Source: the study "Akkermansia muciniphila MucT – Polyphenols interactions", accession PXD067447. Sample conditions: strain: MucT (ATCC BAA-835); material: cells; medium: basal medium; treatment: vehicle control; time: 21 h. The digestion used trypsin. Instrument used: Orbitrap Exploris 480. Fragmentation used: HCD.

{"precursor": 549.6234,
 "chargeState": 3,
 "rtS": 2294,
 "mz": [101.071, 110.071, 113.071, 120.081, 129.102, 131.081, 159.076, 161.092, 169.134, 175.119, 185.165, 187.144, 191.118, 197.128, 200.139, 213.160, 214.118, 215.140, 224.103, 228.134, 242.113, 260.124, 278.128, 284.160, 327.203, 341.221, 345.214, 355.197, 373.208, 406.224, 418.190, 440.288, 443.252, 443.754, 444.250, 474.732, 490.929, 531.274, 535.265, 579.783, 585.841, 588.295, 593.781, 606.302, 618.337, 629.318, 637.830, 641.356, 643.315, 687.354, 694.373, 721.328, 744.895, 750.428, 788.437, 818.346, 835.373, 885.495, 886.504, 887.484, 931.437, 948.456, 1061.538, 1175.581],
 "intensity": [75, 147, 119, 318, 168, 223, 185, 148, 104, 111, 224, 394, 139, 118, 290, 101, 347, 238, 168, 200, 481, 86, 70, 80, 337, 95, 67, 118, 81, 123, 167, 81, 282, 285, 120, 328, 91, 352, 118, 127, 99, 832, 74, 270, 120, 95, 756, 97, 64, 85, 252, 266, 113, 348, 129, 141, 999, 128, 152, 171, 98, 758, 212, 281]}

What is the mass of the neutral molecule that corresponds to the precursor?
Neutral mass = 3 × (m/z − 1.00728) = 1645.848 Da.

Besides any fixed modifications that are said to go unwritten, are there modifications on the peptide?
The answer is no.

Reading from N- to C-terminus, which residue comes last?
Arginine, R.

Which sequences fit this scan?
1. ASTLVNLLNDAEKCR (prob. 99%)

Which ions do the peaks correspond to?
m/z 131.08: a2
m/z 159.08: b2
m/z 175.12: y1
m/z 185.17: int LV-CO
m/z 187.14: int TL-CO
m/z 197.13: int TL-H2O
m/z 200.14: int NL-CO
m/z 213.16: int LV
m/z 214.12: int VN
m/z 215.14: int TL
m/z 228.13: int NL
m/z 242.11: b3-H2O
m/z 260.12: b3
m/z 278.13: y2
m/z 327.20: int LVN
m/z 341.22: int NLL
m/z 345.21: a4
m/z 355.20: b4-H2O
m/z 373.21: b4
m/z 406.22: y3
m/z 418.19: y7(2+)
m/z 440.29: int LVNL
m/z 474.73: y8(2+)
m/z 531.27: y9(2+)
m/z 535.27: y4
m/z 579.78: y10-NH3(2+)
m/z 588.30: y10(2+)
m/z 606.30: y5
m/z 629.32: y11-NH3(2+)
m/z 637.83: y11(2+)
m/z 694.37: y12(2+)
m/z 721.33: y6
m/z 744.90: y13(2+)
m/z 818.35: y7-NH3
m/z 835.37: y7
m/z 931.44: y8-NH3
m/z 948.46: y8
m/z 1061.54: y9
m/z 1175.58: y10

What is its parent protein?
Tetratricopeptide repeat protein (Amuc_0965, B2UQR2), residues 570 to 584.

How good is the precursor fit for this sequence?
We calculate m/z 549.6225, so the error is +1.6 ppm.

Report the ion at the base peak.
It is y7 at m/z 835.373: the last 7 residues (NDAEKCR), charge 1+.